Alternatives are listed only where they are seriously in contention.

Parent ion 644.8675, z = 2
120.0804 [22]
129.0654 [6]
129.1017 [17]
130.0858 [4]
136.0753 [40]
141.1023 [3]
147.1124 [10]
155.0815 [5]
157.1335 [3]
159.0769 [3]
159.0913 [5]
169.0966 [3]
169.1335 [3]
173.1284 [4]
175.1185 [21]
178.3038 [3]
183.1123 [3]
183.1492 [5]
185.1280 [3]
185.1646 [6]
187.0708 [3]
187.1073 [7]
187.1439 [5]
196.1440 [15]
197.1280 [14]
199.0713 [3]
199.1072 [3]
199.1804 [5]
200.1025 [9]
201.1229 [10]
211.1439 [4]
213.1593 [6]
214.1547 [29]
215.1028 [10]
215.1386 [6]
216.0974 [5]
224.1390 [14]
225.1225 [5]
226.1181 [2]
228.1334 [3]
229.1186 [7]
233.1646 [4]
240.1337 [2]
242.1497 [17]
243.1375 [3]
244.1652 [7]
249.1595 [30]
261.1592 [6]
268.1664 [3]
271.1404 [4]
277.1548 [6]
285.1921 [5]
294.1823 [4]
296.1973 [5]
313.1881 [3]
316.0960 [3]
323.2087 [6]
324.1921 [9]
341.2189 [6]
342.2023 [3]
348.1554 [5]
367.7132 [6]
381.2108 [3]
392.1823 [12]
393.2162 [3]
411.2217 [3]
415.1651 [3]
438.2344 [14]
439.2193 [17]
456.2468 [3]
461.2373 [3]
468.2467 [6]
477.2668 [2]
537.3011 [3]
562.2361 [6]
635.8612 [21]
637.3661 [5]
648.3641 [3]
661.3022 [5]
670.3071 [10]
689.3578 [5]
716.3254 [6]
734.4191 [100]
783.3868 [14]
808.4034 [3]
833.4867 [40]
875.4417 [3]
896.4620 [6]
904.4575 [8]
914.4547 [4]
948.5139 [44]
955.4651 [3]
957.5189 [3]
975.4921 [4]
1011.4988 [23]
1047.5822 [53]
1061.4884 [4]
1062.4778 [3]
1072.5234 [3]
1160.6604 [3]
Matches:
#1 QLVN[Deamidated]VPSYIVR - confident, 99%
Mods: deamidation on N4; Molecular formula: C59H97N15O17; Mass error: +1.4 ppm; Explained intensity: 60%; Cleavages seen: 7 of 10; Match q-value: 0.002; Measured neutral mass: 1287.720 Da; Stretches of unproven order: S7-V10
Annotation: 734.4191 y6, 1047.5822 y9, 948.5139 y8, 136.0753 imm Y, 833.4867 y7, 249.1595 internal-YI-CO, 214.1547 a2, 635.8612 p-H2O^2, 175.1185 y1, 439.2193 b4-NH3, 242.1497 b2, 224.1390 b2-H2O, 197.1280 internal-VP, 438.2344 b4-H2O, 215.1028 internal-VN[Deamidated], 324.1921 b3-NH3, 187.1073 internal-VN[Deamidated]-CO, 185.1646 internal-LV-CO, 341.2189 b3, 277.1548 internal-YI, 367.7132 y6^2, 213.1593 internal-LV, 323.2087 b3-H2O, 225.1225 b2-NH3, 637.3661 y5, 348.1554 internal-PSY, 169.1335 internal-VP-CO, 1160.6604 y10, 537.3011 b5-H2O, 456.2468 b4, 411.2217 internal-VN[Deamidated]VP, 461.2373 internal-PSYI

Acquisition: Proteins were proteolysed with trypsin. Spectrometer: Orbitrap Fusion Lumos.